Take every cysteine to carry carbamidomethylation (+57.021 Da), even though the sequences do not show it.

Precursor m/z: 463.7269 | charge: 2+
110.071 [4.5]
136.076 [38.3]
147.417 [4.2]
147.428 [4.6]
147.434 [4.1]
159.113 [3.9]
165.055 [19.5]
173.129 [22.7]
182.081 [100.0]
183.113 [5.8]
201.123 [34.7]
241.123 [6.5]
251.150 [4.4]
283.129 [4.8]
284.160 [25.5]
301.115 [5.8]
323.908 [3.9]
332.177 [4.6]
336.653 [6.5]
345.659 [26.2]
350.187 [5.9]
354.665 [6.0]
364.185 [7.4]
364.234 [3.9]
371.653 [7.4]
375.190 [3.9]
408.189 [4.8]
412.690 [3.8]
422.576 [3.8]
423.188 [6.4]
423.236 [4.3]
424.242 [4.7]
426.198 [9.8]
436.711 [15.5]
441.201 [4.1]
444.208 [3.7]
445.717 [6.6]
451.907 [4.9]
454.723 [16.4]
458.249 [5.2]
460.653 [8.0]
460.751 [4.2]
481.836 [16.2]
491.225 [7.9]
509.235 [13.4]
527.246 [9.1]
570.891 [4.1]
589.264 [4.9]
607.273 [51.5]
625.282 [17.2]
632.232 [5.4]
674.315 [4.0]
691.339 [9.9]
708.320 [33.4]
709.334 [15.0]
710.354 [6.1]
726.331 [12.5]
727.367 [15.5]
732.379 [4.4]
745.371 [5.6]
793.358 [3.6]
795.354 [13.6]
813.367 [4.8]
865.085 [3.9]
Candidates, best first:
1) LSTPSASTY (0.99)
Modified residues: none
Formula: C40H63N9O16
Precursor mass error: -0.0 ppm
Matched intensity: 57%
Precursor neutral mass: 925.439 Da
Residues whose order the peaks leave open: P4-S5, A6-S7
What each peak is:
182.081 y1
607.273 y6-H2O
136.076 immonium Y
201.123 b2
708.320 y7-H2O
284.160 b3-H2O
173.129 a2
625.282 y6
454.723 precursor-H2O++
727.367 b8-H2O
795.354 y8-H2O
726.331 y7
423.188 y4-H2O
183.113 b2-H2O
745.371 b8
283.129 y2
813.367 y8
441.201 y4
444.208 internal PSAST

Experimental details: Recorded for this sample: run type: standard. The technique used to fragment the peptides was HCD. The peptides are synthetic standards.